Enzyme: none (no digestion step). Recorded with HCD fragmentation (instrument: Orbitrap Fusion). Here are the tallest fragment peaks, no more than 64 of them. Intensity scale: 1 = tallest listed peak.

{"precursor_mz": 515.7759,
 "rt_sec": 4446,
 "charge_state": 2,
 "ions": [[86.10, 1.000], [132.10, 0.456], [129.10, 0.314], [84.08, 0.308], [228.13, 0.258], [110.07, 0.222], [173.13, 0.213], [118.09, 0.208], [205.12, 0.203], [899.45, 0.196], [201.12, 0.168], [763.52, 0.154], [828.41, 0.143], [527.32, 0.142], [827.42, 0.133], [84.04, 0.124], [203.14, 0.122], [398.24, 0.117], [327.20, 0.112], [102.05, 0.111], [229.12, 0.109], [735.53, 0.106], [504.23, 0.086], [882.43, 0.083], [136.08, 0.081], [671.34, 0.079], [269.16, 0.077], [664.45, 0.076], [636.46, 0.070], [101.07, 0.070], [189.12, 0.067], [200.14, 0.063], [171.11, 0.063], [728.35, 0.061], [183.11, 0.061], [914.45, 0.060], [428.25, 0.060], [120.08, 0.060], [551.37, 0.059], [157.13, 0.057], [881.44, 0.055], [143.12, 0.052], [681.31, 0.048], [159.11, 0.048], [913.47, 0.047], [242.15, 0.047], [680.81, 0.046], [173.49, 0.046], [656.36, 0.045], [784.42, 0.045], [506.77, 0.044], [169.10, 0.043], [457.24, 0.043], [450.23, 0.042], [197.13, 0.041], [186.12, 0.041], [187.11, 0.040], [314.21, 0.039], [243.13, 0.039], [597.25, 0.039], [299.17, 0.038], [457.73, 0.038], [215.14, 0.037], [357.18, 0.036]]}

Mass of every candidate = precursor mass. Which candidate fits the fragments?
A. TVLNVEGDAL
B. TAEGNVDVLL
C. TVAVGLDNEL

A: TVLNVEGDAL.

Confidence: 0.99
Matched peaks: imm L/I = 86.10; y1 = 132.10; int LN = 228.13; a2 = 173.13; b9 = 899.45; b2 = 201.12; b8 = 828.41; b5 = 527.32; imm E-H2O = 84.04; y2 = 203.14; int VLN = 327.20; imm E = 102.05; int VE = 229.12; y5 = 504.23; b9-NH3 = 882.43; int LN-CO = 200.14; b2-H2O = 183.11; b4 = 428.25; b9-H2O = 881.44; b6 = 656.36; parent-H2O^2 = 506.77; b3 = 314.21; y4-H2O = 357.18